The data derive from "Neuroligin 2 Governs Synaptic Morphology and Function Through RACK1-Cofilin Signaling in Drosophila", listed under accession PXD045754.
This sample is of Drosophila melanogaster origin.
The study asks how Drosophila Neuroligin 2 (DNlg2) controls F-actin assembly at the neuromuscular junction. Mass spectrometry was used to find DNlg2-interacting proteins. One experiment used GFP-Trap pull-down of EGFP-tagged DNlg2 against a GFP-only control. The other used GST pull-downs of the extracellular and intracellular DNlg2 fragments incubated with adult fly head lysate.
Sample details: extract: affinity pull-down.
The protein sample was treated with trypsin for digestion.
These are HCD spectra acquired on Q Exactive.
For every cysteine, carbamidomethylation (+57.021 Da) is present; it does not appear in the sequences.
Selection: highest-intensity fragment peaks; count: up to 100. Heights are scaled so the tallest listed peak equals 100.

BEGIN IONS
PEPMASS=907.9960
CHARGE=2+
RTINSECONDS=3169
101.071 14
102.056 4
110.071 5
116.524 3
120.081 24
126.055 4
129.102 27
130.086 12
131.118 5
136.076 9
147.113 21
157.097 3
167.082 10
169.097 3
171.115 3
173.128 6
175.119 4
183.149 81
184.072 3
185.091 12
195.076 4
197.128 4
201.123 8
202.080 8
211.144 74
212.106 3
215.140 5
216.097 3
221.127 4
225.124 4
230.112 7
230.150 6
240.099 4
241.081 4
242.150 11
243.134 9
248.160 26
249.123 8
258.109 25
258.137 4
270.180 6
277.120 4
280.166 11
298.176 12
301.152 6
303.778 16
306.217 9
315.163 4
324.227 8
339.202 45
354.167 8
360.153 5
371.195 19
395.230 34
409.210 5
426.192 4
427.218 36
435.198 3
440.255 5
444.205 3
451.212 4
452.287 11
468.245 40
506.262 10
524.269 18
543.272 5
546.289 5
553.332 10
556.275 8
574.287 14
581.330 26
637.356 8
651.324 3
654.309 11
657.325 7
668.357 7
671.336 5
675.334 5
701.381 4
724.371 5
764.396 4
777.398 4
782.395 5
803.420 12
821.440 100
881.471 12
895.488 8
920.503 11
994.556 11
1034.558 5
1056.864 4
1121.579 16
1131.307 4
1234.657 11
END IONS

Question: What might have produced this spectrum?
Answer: IPIQELSNVPSLEFTK
Posterior probability: 0.99

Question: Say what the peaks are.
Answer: y1 147.113, y2 248.160, y3 395.230, y4 524.269, y5 637.356, y7 821.440, y8 920.503, y9 1034.558, y10 1121.579, y11 1234.657, b2 211.144, b3 324.227, b4 452.287, b5 581.330, b8 895.488, b9 994.556, y1-H2O 129.102, y1-NH3 130.086, y2-H2O 230.150, y4-H2O 506.262, b3-H2O 306.217, a2 183.149, a5 553.332, internal-PS-CO 157.097, internal-PS-H2O 167.082, internal-LS-CO 173.128, internal-SN-H2O 184.072, internal-PS 185.091, internal-VP 197.128, internal-LS 201.123, internal-SN 202.080, internal-EL-CO 215.140, internal-FT-CO 221.127, internal-EL-H2O 225.124, internal-QE-CO 230.112, internal-QE-H2O 240.099, internal-IQ 242.150, internal-EL 243.134, internal-FT 249.123, internal-QE 258.109, internal-EF 277.120, internal-PSL-H2O 280.166, internal-PSL 298.176, internal-SNV 301.152, internal-LSN 315.163, internal-PIQ 339.202, internal-IQE 371.195, internal-PSLE 427.218, internal-ELSN 444.205, internal-PIQE 468.245, internal-PSLEF 574.287, internal-PIQELS 668.357, internal-PSLEFT 675.334, Q immonium 101.071, E immonium 102.056, F immonium 120.081

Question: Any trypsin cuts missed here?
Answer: None present.